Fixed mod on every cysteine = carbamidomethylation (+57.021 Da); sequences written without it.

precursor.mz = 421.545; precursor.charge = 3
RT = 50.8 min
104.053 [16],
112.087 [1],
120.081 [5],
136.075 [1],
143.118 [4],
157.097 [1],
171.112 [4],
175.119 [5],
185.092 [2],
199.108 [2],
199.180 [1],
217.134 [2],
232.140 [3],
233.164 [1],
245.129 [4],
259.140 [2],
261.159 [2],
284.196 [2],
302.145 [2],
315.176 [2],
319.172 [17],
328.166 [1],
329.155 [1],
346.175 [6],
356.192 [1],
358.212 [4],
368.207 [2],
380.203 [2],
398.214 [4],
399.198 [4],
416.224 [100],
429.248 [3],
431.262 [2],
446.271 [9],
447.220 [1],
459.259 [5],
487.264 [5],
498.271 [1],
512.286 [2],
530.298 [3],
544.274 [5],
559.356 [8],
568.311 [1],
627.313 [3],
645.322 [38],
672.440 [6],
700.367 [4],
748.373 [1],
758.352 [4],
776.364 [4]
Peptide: TPFLADMAPSGR
Confidence: 0.99
Formula: C55H87N15O17S | Monoisotopic mass: 1261.6125 Da | Intensity explained: 85% | Cleavages seen: 10 of 11 | Protein: dihydroxy-acid dehydratase (SMACR_02039, A0A8S8ZSF6) | Precursor neutral mass: 1261.613 Da | Stretches of unproven order: T1-P2
Labelled peaks: imm M = 104.053 | imm R-NH3 = 112.087 | imm F = 120.081 | internal PS-CO = 157.097 | a2 = 171.112 | y1 = 175.119 | internal PS = 185.092 | b2 = 199.108 | internal PF-CO = 217.134 | y2 = 232.140 | internal FL-CO = 233.164 | internal PF = 245.129 | internal FL = 261.159 | y3-NH3 = 302.145 | y3 = 319.172 | b3-H2O = 328.166 | b3 = 346.175 | internal PFL = 358.212 | y4-H2O = 398.214 | y4-NH3 = 399.198 | y4 = 416.224 | internal PFLA = 429.248 | a4 = 431.262 | internal FLAD = 447.220 | b4 = 459.259 | y5 = 487.264 | b5-H2O = 512.286 | b5 = 530.298 | internal PFLAD = 544.274 | b6-H2O = 627.313 | b6 = 645.322 | a7 = 748.373 | b7-H2O = 758.352 | b7 = 776.364
Probably co-isolated: GLLLSAIR (2+, m/z 421.78): b3 = 284.196 | y4 = 446.271 | y5 = 559.356 | y6 = 672.440

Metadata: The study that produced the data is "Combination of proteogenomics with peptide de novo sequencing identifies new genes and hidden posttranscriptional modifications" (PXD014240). Origin (species): Sordaria macrospora. Sample details: strain: R19027 (wild type); genotype: wild type; genome: PRJNA391581; material: mycelium; time: 7 days; medium: BMM liquid medium; method: trypsin digestion, pH 8. Digest: trypsin.